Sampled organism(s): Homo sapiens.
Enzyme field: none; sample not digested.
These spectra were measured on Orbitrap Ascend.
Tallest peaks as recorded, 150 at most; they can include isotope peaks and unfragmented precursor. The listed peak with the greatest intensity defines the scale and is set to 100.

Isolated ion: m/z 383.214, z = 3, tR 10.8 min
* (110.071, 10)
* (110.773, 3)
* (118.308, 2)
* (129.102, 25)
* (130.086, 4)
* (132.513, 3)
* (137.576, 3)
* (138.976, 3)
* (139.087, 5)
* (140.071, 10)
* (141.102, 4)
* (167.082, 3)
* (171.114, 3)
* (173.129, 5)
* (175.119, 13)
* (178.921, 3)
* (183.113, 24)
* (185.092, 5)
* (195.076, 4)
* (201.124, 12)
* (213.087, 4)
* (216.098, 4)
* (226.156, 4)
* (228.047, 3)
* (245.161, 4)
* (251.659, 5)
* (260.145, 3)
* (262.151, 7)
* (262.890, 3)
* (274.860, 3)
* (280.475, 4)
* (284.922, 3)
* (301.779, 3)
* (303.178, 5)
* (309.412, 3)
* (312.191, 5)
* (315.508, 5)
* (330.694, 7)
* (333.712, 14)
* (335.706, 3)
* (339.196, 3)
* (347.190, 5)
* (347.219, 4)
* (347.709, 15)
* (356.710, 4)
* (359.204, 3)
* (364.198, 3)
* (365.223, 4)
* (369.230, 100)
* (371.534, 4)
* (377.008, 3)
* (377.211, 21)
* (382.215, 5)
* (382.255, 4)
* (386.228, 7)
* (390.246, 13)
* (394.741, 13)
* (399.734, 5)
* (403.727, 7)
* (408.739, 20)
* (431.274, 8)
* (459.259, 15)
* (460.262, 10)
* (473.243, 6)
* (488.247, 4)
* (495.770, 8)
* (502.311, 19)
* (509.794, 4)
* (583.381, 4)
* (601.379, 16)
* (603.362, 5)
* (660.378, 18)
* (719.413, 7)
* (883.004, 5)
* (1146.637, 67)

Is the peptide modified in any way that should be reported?
No modifications to list.

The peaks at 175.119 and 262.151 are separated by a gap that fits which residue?
The two peaks differ by 87.032; this matches serine (S), residue mass 87.032.

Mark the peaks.
mz,ion
175.119,y1 +R
262.151,y2 +S
390.246,y3 +K
245.161,y4^2 +V
603.362,y5 +N
660.378,y6 +G
330.694,y6^2
394.741,y7^2 +K
509.794,y9^2 +VM
386.228,y7-NH3^2
201.124,a2
377.211,prec-H2O^3

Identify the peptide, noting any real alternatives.
EVMKGNVKSR 0.99

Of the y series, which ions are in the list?
y1, y2, y3, y4, y5, y6, y7 and y9.

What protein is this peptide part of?
Cytoplasmic dynein 2 heavy chain 1 (DYNC2H1, Q8NCM8), residues 1034 to 1043.

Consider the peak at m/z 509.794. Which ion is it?
m/z 509.794, ion y9^2, the last 9 residues (VMKGNVKSR), charge 2+.